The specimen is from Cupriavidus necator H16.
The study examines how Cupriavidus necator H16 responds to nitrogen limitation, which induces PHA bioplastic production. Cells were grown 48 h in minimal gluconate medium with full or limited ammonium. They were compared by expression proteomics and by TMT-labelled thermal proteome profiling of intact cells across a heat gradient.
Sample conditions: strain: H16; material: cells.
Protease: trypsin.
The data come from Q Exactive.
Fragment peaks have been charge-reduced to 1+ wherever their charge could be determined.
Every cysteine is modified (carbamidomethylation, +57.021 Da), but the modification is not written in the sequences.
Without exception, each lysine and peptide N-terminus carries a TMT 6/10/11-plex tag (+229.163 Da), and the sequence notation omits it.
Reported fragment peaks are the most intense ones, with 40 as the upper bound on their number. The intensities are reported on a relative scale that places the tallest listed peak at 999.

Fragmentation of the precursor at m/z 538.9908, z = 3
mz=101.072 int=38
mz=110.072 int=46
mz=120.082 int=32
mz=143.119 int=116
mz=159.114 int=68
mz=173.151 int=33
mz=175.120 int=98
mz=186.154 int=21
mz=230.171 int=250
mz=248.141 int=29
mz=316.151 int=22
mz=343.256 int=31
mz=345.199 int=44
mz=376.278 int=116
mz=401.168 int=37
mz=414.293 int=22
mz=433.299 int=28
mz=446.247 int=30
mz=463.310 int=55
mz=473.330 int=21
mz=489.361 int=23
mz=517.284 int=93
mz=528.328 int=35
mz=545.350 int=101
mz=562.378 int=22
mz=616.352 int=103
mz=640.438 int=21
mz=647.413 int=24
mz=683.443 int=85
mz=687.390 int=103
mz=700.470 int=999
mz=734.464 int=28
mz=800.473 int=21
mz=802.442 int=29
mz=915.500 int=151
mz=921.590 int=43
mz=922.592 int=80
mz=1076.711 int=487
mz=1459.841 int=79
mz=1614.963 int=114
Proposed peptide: DTAVAIDPAKR, probability 99%
Molecular formula: C65[13C]8H125N17[15N]2O21 | Cleavages seen: 8 of 10 | Source protein: Flavocytochrome C (hcaD, Q0K5T8) | Taxon: Cupriavidus necator | Order taken from the database: P8-K10
Assigned peaks:
y4	700.470
cleaved tag	230.171
b7	915.500
precursor	1614.963
b4	616.352
b5	687.390
y1	175.120
b3	517.284
y4-NH3	683.443
b1	345.199
b2	446.247
b6	800.473